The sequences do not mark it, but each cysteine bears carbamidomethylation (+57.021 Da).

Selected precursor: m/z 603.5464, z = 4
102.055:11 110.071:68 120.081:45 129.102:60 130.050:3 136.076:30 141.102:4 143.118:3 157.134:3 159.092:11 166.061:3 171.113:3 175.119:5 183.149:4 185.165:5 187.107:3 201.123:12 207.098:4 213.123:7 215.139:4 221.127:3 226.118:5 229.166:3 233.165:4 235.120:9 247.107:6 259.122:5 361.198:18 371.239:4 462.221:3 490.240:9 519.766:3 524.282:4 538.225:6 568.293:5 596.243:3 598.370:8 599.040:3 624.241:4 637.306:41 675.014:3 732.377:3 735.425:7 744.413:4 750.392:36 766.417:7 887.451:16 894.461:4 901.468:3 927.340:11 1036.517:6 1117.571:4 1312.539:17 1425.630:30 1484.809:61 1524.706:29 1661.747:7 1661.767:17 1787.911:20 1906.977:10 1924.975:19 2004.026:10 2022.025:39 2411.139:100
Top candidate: (-17.03)-QYDPHTSDGRTAIVHLFEWR
Match probability: 0.99
Mods: cyclisation to pyroglutamate on the N-terminus | Molecular formula: C109H155N31O32 | Cleavages seen: 11 of 19 | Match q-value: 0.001 | Measured neutral mass: 2410.156 Da | Stretches of unproven order: Q1-D3, T6-D8, G9-I13
Assignments: 102.055 [imm. E], 110.071 [imm. H], 120.081 [imm. F], 136.076 [imm. Y], 159.092 [imm. W], 175.119 [y1], 235.120 [internal PH], 247.107 [a2], 361.198 [y2], 490.240 [y3], 538.225 [internal PHTSD], 596.243 [a5], 599.040 [prec-H2O 4+], 624.241 [b5], 637.306 [y4], 732.377 [y5-H2O], 750.392 [y5], 887.451 [y6], 894.461 [y15 2+], 927.340 [b8], 1425.630 [b13], 1484.809 [y12], 1524.706 [b14], 1661.767 [b15], 1787.911 [y15], 1906.977 [y16-H2O], 1924.975 [y16], 2004.026 [y17-H2O], 2022.025 [y17], 2411.139 [prec]

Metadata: The sample was taken from Mus musculus. Recorded for this sample: material: pancreas; extract: peptides, guanidine HCl extraction and solid phase extraction, reduced and alkylated. Enzyme: none (no digestion step). These spectra were measured on Q Exactive.